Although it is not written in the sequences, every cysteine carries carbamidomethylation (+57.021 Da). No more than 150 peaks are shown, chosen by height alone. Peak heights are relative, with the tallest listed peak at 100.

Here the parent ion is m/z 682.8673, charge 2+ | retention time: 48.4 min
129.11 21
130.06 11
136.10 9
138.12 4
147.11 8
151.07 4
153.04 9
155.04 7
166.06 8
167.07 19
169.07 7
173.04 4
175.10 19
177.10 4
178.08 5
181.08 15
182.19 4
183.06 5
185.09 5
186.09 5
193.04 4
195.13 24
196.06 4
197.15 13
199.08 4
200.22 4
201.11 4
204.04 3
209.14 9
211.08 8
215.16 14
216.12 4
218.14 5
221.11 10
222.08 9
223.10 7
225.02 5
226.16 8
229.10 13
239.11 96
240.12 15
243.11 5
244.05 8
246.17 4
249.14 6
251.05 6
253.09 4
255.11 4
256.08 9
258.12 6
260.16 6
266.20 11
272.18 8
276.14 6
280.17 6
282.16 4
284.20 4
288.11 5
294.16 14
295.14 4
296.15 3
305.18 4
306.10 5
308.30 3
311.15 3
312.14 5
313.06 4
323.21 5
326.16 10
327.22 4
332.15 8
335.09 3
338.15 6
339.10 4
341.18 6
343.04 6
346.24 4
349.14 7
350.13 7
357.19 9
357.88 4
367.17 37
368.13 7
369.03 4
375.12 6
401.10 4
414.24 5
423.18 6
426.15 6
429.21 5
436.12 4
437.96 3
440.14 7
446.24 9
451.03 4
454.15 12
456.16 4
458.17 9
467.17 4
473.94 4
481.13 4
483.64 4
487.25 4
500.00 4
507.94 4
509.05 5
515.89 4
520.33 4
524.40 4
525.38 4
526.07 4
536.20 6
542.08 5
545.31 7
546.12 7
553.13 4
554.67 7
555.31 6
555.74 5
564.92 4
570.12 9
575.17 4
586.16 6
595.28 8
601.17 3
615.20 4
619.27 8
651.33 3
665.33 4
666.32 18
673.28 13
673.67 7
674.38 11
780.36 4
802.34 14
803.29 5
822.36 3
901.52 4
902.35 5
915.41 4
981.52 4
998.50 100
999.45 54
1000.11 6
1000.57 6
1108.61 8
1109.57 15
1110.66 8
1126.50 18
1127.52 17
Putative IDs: {"THQPVEQVASLR": "near certain, 99%"}
Modified residues: none
Formula: C58H97N19O19
Share of listed intensity explained: 35%
Cleavages seen: 7 of 11
Source protein: Transketolase 1 (tktA, P27302)
Protein positions: 472-483
Protein's organism: Escherichia coli
Termini: one end was not made by the enzyme
Ion assignments: y9 at 998.50 | b2 at 239.11 | y9 13C at 999.45 | b3 at 367.17 | y1 at 175.10 | y10 at 1126.50 | y10-NH3 at 1109.57 | y7 or b7-H2O at 802.34 | y6 at 673.28 | b2-H2O at 221.11 | y4 at 446.24 | y3-H2O at 357.19 | y10-NH3 13C at 1110.66 | a2 at 211.08 | b3-H2O at 349.14 | b3 13C at 368.13 | y3 at 375.12 | b8-NH3 at 902.35 | y2 at 288.11 | y4-NH3 at 429.21 | y9-NH3 at 981.52

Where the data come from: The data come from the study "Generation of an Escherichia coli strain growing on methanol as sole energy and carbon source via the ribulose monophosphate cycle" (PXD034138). Sampled organism(s): Escherichia coli. Experimental condition: material: cells. Peptides were generated by digestion with trypsin. What were the spectra measured on? Orbitrap Fusion Lumos. Fragment m/z values are accurate only to about 0.5.